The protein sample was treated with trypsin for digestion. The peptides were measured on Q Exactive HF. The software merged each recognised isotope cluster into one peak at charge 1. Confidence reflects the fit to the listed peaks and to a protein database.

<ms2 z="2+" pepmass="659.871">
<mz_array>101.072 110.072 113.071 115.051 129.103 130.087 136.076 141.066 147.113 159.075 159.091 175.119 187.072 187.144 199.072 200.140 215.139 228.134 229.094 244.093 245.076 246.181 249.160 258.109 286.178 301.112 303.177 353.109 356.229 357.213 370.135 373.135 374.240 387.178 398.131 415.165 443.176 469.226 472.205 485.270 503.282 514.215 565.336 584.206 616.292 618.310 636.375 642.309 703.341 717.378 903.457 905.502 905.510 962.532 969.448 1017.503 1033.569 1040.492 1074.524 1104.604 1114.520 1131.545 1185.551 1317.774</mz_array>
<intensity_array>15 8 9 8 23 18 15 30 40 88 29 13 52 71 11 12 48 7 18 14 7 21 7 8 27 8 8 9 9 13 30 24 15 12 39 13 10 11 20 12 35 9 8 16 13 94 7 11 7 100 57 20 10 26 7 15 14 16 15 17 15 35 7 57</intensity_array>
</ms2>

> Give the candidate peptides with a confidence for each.
TLAAGPTAAYAAIK
Posterior probability: 0.99
Also possible: none close

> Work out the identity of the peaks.
129.103 y1-H2O, 130.087 y1-NH3, 136.076 imm Y, 147.113 y1, 187.144 a2, 215.139 b2, 286.178 b3, 357.213 b4, 565.336 y5, 636.375 y6, 905.510 y9, 962.532 y10, 1033.569 y11, 1104.604 y12

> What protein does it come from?
1,2-epoxyphenylacetyl-CoA isomerase (paaG2, A0ABY3Z040), residues 204 to 217.

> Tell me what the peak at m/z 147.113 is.
The peak at m/z 147.113 is assigned to y1, which represents the last residue (K), charge 1+.

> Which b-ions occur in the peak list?
b2, b3 and b4.